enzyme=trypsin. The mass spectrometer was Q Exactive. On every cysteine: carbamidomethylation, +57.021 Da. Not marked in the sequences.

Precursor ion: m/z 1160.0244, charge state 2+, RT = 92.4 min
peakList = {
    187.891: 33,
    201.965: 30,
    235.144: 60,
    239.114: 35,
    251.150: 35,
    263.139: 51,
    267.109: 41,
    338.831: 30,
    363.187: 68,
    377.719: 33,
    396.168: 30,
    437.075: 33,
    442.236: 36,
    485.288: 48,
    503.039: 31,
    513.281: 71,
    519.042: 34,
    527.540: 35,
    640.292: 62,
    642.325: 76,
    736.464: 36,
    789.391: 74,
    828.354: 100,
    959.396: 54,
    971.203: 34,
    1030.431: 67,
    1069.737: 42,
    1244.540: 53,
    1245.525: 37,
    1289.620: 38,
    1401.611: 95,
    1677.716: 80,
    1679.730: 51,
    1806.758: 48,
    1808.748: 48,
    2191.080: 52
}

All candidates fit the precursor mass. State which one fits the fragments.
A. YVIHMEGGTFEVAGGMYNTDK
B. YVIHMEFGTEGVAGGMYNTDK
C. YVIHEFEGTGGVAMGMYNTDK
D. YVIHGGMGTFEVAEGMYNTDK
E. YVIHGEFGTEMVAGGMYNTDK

Option C. Matched b and y ions stand at 7 for A, 7 for B, 13 for C, 7 for D and 7 for E.

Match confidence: 0.99
Fragment ions: y7 828.35, y14 1401.61, y16 1677.72, b5 642.33, b6 789.39, b4 513.28, y3 363.19, y9 1030.43, y5 640.29, a2 235.14, y8 959.40, b2 263.14, a4 485.29, y17 1806.76, int(HE) 267.11, b12 1289.62, int(IH) 251.15, int(HE-CO) 239.11